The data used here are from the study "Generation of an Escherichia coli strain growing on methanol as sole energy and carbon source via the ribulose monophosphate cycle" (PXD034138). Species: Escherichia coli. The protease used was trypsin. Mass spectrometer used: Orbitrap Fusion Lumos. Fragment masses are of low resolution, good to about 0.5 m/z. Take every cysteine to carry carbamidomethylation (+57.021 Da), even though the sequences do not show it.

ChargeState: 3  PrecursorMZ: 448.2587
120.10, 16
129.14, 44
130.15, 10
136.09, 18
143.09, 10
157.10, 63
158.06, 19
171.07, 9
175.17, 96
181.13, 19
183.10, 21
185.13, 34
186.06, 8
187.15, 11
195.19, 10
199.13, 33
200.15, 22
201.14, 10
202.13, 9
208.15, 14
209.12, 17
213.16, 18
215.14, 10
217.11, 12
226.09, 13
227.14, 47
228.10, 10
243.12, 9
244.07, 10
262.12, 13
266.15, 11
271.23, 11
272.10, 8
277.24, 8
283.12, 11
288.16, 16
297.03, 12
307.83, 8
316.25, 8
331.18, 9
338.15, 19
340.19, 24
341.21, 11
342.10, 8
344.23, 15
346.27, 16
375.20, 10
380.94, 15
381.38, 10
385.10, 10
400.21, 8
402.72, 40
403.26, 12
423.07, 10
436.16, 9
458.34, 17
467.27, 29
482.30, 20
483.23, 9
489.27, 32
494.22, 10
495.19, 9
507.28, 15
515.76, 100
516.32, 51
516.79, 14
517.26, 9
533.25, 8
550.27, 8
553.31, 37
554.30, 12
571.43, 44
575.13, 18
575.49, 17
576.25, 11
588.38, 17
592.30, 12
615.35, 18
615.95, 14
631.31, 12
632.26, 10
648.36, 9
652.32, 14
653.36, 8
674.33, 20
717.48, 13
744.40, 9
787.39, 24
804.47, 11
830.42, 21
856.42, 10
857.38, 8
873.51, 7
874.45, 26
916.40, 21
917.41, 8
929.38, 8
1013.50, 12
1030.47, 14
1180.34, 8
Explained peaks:
175.17 y1 +R
331.18 y2 +R
592.30 y4 +NF
346.27 y5++ +V
804.47 y6 +L
402.72 y6++
467.27 y7++ +E
1030.47 y8 +P
515.76 y8++
615.35 y10++ +AQ
185.13 b2 +IA
652.32 b6
157.10 a2 or y1-H2O
120.10 imm(F)
653.36 b6 iso1
Best match: IAQPELVNFRR
Estimated probability: 0.99
Runners-up: none in contention
Elemental formula: C60H99N19O16 | Monoisotopic mass: 1341.7517 Da | Mass error: +1.9 ppm | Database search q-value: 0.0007 | From protein: Multifunctional Ser/Thr-tRNA deacylase ProXp-y (proXp-y, P64484) | Neutral mass: 1341.754 Da | Order not shown by the fragments: N8-F9